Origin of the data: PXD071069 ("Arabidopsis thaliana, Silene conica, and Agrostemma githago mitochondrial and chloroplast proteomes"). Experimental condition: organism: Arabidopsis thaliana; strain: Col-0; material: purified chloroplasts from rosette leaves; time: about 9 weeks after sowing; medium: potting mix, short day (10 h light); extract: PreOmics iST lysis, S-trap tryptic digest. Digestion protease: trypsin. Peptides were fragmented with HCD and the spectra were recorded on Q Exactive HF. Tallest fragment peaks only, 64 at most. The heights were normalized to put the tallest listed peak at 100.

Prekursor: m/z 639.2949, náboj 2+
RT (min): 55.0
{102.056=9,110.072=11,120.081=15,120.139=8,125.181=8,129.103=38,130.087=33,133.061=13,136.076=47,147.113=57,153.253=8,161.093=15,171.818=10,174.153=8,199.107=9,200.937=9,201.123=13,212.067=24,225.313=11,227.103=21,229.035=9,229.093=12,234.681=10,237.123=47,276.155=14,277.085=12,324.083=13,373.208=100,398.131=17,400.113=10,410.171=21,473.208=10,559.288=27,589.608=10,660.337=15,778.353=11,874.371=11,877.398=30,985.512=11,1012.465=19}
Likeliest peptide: NNEM[+15.9949]LTWPEK [very strong]
Bond coverage: 6 of 9
Precursor neutral mass: 1276.575 Da
Order not shown by the fragments: E3-L5
What each peak is:
| m/z | ion |
|---|---|
| 373.208 | y3 |
| 147.113 | y1 |
| 129.103 | y1-H2O |
| 130.087 | y1-NH3 |
| 559.288 | y4 |
| 212.067 | b2-NH3 |
| 660.337 | y5 |
| 276.155 | y2 |
| 229.093 | b2 |
| 102.056 | imm E |